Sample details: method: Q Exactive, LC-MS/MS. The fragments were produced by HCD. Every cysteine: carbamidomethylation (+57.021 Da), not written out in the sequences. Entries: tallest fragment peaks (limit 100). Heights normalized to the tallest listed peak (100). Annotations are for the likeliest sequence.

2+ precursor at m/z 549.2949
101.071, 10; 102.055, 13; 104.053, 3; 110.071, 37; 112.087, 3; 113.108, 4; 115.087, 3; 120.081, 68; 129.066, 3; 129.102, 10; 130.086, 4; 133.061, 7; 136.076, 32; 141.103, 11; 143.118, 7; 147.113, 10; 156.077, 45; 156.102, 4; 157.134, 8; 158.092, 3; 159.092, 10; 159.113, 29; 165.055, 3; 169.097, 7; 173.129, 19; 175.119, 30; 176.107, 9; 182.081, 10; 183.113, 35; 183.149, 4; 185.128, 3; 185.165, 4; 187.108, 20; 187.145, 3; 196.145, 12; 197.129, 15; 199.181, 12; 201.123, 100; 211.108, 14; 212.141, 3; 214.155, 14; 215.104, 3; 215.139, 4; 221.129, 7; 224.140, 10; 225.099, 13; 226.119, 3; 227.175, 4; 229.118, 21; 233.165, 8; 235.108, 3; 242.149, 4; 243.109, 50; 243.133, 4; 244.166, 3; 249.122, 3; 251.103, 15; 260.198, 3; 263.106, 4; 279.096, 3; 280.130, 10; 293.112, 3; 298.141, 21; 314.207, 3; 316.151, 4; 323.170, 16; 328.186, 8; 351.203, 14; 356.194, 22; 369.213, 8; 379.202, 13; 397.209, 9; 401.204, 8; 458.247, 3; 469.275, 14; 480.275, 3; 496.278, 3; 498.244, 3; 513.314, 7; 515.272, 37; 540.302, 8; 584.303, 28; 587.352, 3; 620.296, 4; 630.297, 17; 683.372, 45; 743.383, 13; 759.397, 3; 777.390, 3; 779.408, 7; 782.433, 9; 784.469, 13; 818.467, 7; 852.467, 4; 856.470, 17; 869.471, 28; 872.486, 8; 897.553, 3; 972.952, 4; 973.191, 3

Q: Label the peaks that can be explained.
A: y1 +H 156.077, y2 +S 243.109, y3 +L 356.194, y4 +I 469.275, y5 +D 584.303, y6 +V 683.372, y7 +V 782.433, y8 +S 869.471, b2 +EV 229.118, b3 +S 316.151, y2-H2O 225.099, b2-H2O 211.108, b3-H2O 298.141, b4-H2O 397.209, b5-H2O 496.278, a1 102.055, a2 201.123, int ILS 314.207, int VDI 328.186, int SVVD 401.204, imm. H 110.071

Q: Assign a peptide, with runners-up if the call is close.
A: {"EVSVVDILSH": "99%"}

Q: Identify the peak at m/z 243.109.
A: At m/z 243.109 the ion is y2, which denotes the last 2 residues (SH), charge 1+.